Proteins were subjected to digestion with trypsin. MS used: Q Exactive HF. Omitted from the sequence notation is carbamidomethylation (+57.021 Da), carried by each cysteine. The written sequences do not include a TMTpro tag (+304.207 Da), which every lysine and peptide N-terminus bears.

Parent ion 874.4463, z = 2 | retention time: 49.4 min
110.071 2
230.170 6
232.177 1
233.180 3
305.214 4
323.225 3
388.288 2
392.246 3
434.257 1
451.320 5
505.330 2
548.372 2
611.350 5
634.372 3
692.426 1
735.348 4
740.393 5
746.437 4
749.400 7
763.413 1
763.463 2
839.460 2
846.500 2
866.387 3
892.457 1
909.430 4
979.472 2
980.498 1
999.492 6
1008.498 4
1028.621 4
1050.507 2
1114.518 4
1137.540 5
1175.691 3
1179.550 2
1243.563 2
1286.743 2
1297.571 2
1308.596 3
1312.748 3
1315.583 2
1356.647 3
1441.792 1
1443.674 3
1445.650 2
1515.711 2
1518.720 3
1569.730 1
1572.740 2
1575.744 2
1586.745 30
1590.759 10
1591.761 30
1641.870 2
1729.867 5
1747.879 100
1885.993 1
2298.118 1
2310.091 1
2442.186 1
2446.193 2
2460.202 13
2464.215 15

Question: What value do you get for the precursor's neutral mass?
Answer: The calculation (m/z − 1.00728) × 2 returns 1746.878 Da.

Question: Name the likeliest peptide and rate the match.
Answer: SLEDCVECK
Est. probability: 99%

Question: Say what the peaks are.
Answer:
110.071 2 n/a
230.170 6 n/a
232.177 1 n/a
233.180 3 n/a
305.214 4 tag ion
323.225 3 n/a
388.288 2 n/a
392.246 3 b1
434.257 1 n/a
451.320 5 y1
505.330 2 b2
548.372 2 n/a
611.350 5 y2
634.372 3 b3
692.426 1 n/a
735.348 4 n/a
740.393 5 y3
746.437 4 n/a
749.400 7 b4
763.413 1 n/a
763.463 2 n/a
839.460 2 y4
846.500 2 n/a
866.387 3 n/a
892.457 1 n/a
909.430 4 b5
979.472 2 n/a
980.498 1 a6
999.492 6 y5
1008.498 4 b6
1028.621 4 n/a
1050.507 2 n/a
1114.518 4 y6
1137.540 5 b7
1175.691 3 n/a
1179.550 2 n/a
1243.563 2 y7
1286.743 2 n/a
1297.571 2 b8
1308.596 3 n/a
1312.748 3 n/a
1315.583 2 n/a
1356.647 3 y8
1441.792 1 n/a
1443.674 3 n/a
1445.650 2 n/a
1515.711 2 n/a
1518.720 3 n/a
1569.730 1 n/a
1572.740 2 n/a
1575.744 2 n/a
1586.745 30 n/a
1590.759 10 n/a
1591.761 30 n/a
1641.870 2 n/a
1729.867 5 n/a
1747.879 100 p
1885.993 1 n/a
2298.118 1 n/a
2310.091 1 n/a
2442.186 1 n/a
2446.193 2 n/a
2460.202 13 n/a
2464.215 15 n/a